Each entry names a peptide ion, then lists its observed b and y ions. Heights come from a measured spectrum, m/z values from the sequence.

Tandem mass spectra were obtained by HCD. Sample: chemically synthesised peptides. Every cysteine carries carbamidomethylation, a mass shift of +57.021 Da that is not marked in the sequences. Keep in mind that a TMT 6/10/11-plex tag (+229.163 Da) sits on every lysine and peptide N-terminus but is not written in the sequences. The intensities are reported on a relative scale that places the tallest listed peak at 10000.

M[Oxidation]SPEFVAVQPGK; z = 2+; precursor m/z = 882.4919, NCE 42
376.276 [2700] "y1+", 377.206 [1300] "b1+", 433.297 [1300] "y2+", 464.238 [500] "b2+", 530.350 [10000] "y3+", 658.409 [800] "y4+",
690.333 [400] "b4+", 757.477 [500] "y5+", 828.514 [600] "y6+", 837.401 [400] "b5+", 927.582 [200] "y7+", 936.470 [200] "b6+",
1007.507 [100] "b7+", 1300.746 [100] "y10+"

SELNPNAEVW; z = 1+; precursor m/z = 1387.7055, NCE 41
205.097 [200] "y1+", 317.202 [3000] "b1+", 446.245 [10000] "b2+", 559.329 [3401] "b3+", 673.372 [3799] "b4+", 770.425 [500] "b5+",
884.468 [800] "b6+", 955.505 [300] "b7+"

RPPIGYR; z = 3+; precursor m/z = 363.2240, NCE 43
175.119 [10000] "y1+", 193.639 [800] "b1++", 242.166 [700] "b2++", 290.692 [600] "b3++", 303.174 [500] "y5++", 338.182 [800] "y2+",
347.234 [200] "b4++", 351.700 [600] "y6++", 375.745 [1100] "b5++", 386.271 [400] "b1+", 395.204 [6699] "y3+", 508.288 [2700] "y4+",
605.341 [3000] "y5+", 702.393 [2000] "y6+"

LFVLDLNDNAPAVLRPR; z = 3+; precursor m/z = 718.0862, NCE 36
175.119 [1600] "y1+", 214.640 [200] "y3++", 271.182 [500] "y4++", 272.172 [3401] "y2+", 320.716 [500] "y5++", 343.254 [3799] "b1+",
356.235 [200] "y6++", 404.761 [9302] "y7++", 428.273 [600] "y3+", 440.280 [2400] "y8++", 490.323 [4299] "b2+", 497.301 [7700] "y9++",
541.357 [900] "y4+", 554.815 [600] "y10++", 589.391 [6699] "b3+", 611.836 [600] "y11++", 640.425 [600] "y5+", 668.378 [4800] "y12++",
702.475 [3201] "b4+", 711.462 [800] "y6+", 725.892 [300] "y13++", 782.434 [400] "y14++", 808.515 [5400] "y7+", 817.502 [10000] "b5+",
831.968 [400] "y15++", 879.552 [700] "y8+", 905.502 [1000] "y16++", 930.586 [1899] "b6+", 941.043 [300] "b15++", 989.570 [400] "b16++",
993.595 [700] "y9+", 1044.629 [600] "b7+", 1108.622 [300] "y10+", 1159.656 [1801] "b8+", 1222.665 [200] "y11+", 1273.699 [600] "b9+",
1344.736 [500] "b10+"

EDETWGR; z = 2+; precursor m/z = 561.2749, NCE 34
175.119 [9102] "y1+", 232.140 [800] "y2+", 359.213 [2100] "b1+", 418.220 [900] "y3+", 474.240 [10000] "b2+", 519.267 [4600] "y4+",
603.282 [5000] "b3+", 648.310 [7402] "y5+", 704.330 [6299] "b4+", 763.337 [2100] "y6+", 890.409 [2600] "b5+", 947.431 [2800] "b6+"

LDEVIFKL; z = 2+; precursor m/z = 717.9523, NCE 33
343.254 [10000] "b1+", 458.281 [4099] "b2+", 489.360 [1300] "y2+", 587.324 [2200] "b3+", 636.428 [2400] "y3+", 652.405 [3601] "b7++",
686.392 [2600] "b4+", 749.512 [2200] "y4+", 799.476 [2100] "b5+", 848.581 [1400] "y5+", 946.545 [900] "b6+", 977.623 [2000] "y6+",
1092.650 [1200] "y7+"

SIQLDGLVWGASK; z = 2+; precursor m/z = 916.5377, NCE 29
317.202 [1200] "b1+", 376.276 [1899] "y1+", 430.286 [2000] "b2+", 463.308 [1801] "y2+", 534.345 [700] "y3+", 558.345 [2100] "b3+",
591.366 [3201] "y4+", 671.429 [1500] "b4+", 777.446 [5098] "y5+", 786.456 [10000] "b5+", 843.477 [1000] "b6+", 876.514 [3101] "y6+",
956.561 [3401] "b7+", 989.598 [300] "y7+", 1046.620 [8301] "y8+", 1055.630 [5000] "b8+", 1161.646 [2200] "y9+", 1241.709 [1899] "b9+",
1274.731 [1801] "y10+", 1298.731 [900] "b10+", 1369.768 [1100] "b11+", 1402.789 [1801] "y11+", 1456.800 [800] "b12+", 1515.873 [700] "y12+"

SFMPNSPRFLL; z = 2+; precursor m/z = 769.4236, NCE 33
317.202 [5000] "b1+", 464.271 [6001] "b2+", 573.800 [5000] "b8++", 595.311 [10000] "b3+", 645.408 [2000] "y5+", 647.334 [2000] "b9++",
703.876 [3999] "b10++", 806.407 [2000] "b5+", 893.439 [3999] "b6+", 943.536 [7002] "y8+", 1074.576 [2000] "y9+", 1221.645 [2000] "y10+"

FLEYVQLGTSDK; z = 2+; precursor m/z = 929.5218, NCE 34
376.276 [10000] "y1+", 377.239 [4900] "b1+", 490.323 [3701] "b2+", 491.303 [1300] "y2+", 578.335 [1801] "y3+", 619.365 [7500] "b3+",
679.382 [1300] "y4+", 736.404 [6099] "y5+", 782.429 [5601] "b4+", 849.488 [3301] "y6+", 881.497 [5000] "b5+", 977.547 [3201] "y7+",
1009.556 [4199] "b6+", 1076.615 [2200] "y8+", 1122.640 [1899] "b7+", 1179.661 [800] "b8+", 1239.678 [2200] "y9+", 1280.709 [500] "b9+",
1367.741 [100] "b10+", 1368.721 [1400] "y10+", 1481.805 [1000] "y11+", 1482.768 [1801] "b11+"

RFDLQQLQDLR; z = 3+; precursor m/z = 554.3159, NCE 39
175.119 [1700] "y1+", 193.639 [200] "b1++", 288.203 [10000] "y2+", 324.687 [5298] "b3++", 381.229 [300] "b4++", 386.271 [200] "b1+",
403.230 [300] "y3+", 445.258 [1400] "b5++", 509.288 [2700] "b6++", 531.289 [700] "y4+", 565.830 [1000] "b7++", 629.859 [800] "b8++",
644.373 [700] "y5+", 648.367 [600] "b3+", 687.372 [4299] "b9++", 743.914 [100] "b10++", 761.451 [200] "b4+", 772.431 [500] "y6+",
889.509 [400] "b5+", 900.490 [200] "y7+", 1013.574 [500] "y8+", 1017.568 [300] "b6+"